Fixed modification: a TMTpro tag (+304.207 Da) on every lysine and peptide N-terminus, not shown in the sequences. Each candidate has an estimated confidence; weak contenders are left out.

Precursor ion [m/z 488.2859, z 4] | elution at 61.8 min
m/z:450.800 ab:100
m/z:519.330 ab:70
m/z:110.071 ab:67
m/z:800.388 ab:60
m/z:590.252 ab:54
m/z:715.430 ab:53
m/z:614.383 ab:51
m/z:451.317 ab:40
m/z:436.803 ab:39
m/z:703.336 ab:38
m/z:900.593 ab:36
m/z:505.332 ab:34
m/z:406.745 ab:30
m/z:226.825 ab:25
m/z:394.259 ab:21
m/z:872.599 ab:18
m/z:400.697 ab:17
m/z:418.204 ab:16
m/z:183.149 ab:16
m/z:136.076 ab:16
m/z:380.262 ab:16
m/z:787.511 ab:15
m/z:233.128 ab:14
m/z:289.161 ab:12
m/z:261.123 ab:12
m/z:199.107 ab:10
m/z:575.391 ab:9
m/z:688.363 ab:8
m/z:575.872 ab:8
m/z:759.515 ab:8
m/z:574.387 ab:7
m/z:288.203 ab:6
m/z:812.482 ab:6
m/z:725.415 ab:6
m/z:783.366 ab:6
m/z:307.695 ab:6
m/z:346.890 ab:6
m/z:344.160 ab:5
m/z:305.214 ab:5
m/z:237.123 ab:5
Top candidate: RAVGVLHLPLGDENR
Confidence in the match: 0.99
Molecular formula: C79[13C]7H145N25[15N]2O24; Error: +0.7 ppm; Backbone bonds with an ion: 8 of 14; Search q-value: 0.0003
Matched peaks: y2 at 289.161, y3 at 418.204, y5 at 590.252, y6 at 703.336, y7 at 800.388, y7^2 at 400.697, b5 at 787.511, b5^2 at 394.259, b6 at 900.593, b6^2 at 450.800, b7^2 at 519.330, b8^2 at 575.872, y7-17 at 783.366, a5 at 759.515, a6 at 872.599, H immonium at 110.071, whole tag at 305.214

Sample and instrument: Protease for the digest: trypsin. Instrument | Orbitrap Fusion Lumos.